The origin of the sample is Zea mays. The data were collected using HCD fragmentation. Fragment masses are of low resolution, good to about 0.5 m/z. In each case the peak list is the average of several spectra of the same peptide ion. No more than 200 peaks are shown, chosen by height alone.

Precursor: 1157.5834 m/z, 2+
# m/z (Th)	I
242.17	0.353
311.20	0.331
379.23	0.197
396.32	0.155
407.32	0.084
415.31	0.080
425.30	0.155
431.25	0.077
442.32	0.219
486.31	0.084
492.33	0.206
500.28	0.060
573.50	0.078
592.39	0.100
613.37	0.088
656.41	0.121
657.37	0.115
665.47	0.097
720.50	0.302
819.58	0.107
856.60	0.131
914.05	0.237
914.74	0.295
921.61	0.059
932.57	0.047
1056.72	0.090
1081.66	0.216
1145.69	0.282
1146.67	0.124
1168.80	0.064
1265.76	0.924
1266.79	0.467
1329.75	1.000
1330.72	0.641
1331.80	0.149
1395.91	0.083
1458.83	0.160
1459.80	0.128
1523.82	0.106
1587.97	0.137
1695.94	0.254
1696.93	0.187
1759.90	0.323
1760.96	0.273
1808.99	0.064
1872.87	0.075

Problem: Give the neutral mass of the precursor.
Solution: Neutral mass = 2 × (m/z − 1.00728) = 2313.152 Da.

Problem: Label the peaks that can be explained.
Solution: 242.17 (b2+) | 311.20 (b3-H2O+) | 379.23 (y3+) | 425.30 (b4-NH3+) | 442.32 (b4+) | 492.33 (y4+) | 656.41 (y12-H2O++) | 665.47 (y12++) | 720.50 (y6+) | 819.58 (y7+) | 856.60 (b8+) | 1145.69 (y10+) | 1146.67 (y10+ isotope) | 1329.75 (y12+) | 1330.72 (y12+ isotope) | 1458.83 (y13+) | 1459.80 (y13+ isotope) | 1587.97 (y14+) | 1695.94 (a16+) | 1759.90 (y16+) | 1760.96 (y16+ isotope) | 1872.87 (y17+)

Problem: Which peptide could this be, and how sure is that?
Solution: LQSLIGDEEPSPQTVEVIM[Oxidation]GR (confidence 0.99)

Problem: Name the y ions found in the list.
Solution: y3, y4, y6, y7, y10, y12, y13, y14, y16 and y17.

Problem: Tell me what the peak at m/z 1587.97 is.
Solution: The ion y14+ accounts for m/z 1587.97: the last 14 residues (EEPSPQTVEVIMGR), charge 1+.

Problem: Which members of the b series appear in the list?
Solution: b2, b4 and b8.